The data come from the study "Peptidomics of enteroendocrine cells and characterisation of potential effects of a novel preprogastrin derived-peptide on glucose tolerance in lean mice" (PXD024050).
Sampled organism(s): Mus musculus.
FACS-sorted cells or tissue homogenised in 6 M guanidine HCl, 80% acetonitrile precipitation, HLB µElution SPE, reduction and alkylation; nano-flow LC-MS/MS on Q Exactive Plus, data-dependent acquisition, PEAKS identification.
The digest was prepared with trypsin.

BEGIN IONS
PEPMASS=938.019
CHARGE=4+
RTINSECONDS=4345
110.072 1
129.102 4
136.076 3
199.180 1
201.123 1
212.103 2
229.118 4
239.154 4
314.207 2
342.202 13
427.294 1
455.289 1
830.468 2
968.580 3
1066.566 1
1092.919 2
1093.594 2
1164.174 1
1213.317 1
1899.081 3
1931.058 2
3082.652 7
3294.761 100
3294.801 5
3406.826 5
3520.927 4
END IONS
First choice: IDIIPNPQERTLTLVDTGIGMTKADLINNLGTIAK
Estimated confidence: 0.60
Could also be: none found
Measured neutral mass: 3748.047 Da
Assigned peaks:
830.468 y8
1931.058 y19
1066.566 y30^3
3294.761 y31
3520.927 y33
229.118 b2
342.202 b3
455.289 b4
129.102 y1-H2O
201.123 a2
314.207 a3
427.294 a4
212.103 int(PN)